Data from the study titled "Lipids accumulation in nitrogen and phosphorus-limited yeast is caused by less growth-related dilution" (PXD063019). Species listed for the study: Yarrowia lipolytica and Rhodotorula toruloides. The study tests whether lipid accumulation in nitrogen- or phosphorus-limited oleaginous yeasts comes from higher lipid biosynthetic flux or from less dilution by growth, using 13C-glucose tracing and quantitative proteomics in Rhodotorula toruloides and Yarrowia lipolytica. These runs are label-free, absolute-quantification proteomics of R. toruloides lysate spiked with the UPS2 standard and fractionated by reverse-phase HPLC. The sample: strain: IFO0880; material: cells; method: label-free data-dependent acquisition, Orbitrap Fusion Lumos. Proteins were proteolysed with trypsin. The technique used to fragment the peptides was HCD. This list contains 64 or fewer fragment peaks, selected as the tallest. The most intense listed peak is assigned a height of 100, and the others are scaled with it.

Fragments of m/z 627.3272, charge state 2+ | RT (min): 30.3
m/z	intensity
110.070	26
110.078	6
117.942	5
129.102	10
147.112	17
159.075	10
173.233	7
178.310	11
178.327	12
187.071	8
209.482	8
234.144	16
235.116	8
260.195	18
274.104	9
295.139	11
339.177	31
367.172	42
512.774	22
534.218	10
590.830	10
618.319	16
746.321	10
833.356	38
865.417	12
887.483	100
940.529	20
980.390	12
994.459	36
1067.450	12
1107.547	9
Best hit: ASAHPTSNVEIK
Confidence in the match: 0.99
Mods: none
Molecular formula: C53H88N16O19
Monoisotopic mass: 1252.6412 Da
Explained intensity: 62%
Cleavages seen: 6 of 11
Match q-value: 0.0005
Termini: one end was not made by the enzyme
Order not fixed by the main ion series: A1-S2, P5-V9
Peak assignments:
- 887.483: y8
- 367.172: b4
- 994.459: b10
- 339.177: a4
- 110.070: imm. H
- 512.774: y9(2+)
- 260.195: y2
- 147.112: y1
- 618.319: parent-H2O(2+)
- 865.417: b9
- 159.075: b2
- 129.102: y1-H2O
- 1107.547: b11